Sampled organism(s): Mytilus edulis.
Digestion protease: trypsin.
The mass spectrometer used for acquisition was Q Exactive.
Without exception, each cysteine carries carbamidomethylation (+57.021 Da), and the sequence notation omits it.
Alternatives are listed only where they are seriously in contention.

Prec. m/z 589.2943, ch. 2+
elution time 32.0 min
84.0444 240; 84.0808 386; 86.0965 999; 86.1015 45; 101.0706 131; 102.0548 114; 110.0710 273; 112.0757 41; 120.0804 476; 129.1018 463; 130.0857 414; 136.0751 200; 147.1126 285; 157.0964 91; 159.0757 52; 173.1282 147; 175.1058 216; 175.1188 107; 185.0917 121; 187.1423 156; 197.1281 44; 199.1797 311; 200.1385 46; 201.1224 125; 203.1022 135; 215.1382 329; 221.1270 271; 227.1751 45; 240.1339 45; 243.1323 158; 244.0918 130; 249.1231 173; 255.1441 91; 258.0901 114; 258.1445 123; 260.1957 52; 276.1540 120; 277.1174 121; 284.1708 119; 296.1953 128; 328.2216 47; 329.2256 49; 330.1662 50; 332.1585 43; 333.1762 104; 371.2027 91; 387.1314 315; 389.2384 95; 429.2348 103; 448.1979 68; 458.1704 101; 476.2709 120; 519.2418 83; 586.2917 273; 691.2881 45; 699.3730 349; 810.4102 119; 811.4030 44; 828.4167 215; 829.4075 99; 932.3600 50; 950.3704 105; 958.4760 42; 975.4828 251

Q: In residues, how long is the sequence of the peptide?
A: Its length is 10 residues.

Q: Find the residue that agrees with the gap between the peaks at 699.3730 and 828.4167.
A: It works out to 129.0437, which fits glutamate (E) (residue mass 129.0426).

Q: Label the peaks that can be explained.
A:
147.11,y1
284.17,y2
371.20,y3
586.29,y5
699.37,y6
828.42,y7
975.48,y8
203.10,b2
129.10,y1-H2O
130.09,y1-NH3
810.41,y7-H2O
185.09,b2-H2O
332.16,b3-H2O
175.11,a2
173.13,int. LS-CO
201.12,int. LS
215.14,int. EL-CO
221.13,int. TF-CO
243.13,int. EL
249.12,int. TF
277.12,int. FE
330.17,int. ELS
84.04,Imm-E-H2O
84.08,Imm-K-NH3
86.10,Imm-L/I
101.07,Imm-Q
102.05,Imm-E
110.07,Imm-H
120.08,Imm-F

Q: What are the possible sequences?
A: TTFELSQSHK - confident, 99%